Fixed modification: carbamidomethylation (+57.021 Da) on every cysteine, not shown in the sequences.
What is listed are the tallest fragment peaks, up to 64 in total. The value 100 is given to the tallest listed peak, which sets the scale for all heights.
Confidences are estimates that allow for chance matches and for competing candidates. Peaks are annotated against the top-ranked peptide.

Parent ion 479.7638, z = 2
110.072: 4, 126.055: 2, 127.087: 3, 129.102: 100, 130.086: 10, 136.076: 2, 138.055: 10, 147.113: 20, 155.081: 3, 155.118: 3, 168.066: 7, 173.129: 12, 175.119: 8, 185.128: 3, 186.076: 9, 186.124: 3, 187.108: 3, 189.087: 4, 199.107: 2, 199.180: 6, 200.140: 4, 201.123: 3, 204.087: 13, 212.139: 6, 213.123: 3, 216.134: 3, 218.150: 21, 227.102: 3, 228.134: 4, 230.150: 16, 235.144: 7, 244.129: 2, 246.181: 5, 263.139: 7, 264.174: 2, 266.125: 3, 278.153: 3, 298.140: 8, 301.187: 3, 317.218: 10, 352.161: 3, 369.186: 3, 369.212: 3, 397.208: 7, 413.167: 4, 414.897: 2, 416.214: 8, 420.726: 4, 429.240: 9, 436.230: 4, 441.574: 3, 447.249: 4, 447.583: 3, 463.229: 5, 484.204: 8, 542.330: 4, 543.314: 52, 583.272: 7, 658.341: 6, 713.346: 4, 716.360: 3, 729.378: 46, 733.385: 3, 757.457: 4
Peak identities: y(1) 147.113 | y(2) 246.181 | y(3) 317.218 | y(5) 543.314 | y(6) 658.341 | y(7) 729.378 | y(8)^2+ 429.240 | b(2) 230.150 | b(3) 301.187 | b(4) 416.214 | b(7) 713.346 | y(1)-18 129.102 | y(1)-17 130.086 | y(8)-17^2+ 420.726 | b(2)-18 212.139 | b(2)-17 213.123 | PEA internal 298.140 | PEAV internal 397.208 | ADPE internal 413.167
Best hit: TKADPEAVK
Match confidence: secure, 99%
Competing matches: none
Mods: none
Precursor error: -0.1 ppm
Matched intensity: 59%
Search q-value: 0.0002
Source protein: Phosphoglycerate kinase (A0A0F7SEK8)
Neutral mass: 957.513 Da

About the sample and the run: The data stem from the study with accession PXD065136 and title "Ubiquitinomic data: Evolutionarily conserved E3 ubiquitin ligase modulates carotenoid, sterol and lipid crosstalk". organism=Phaffia rhodozyma. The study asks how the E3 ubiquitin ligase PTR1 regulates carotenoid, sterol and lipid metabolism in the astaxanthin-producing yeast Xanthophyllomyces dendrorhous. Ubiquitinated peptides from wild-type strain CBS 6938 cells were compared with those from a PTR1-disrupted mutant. The sample: strain: CBS 6938; material: cells; time: 12 h culture; extract: K-ε-GG ubiquitin remnant peptide enrichment. Proteins were cut into peptides with trypsin. Spectra from Q Exactive HF-X, fragmentation method HCD.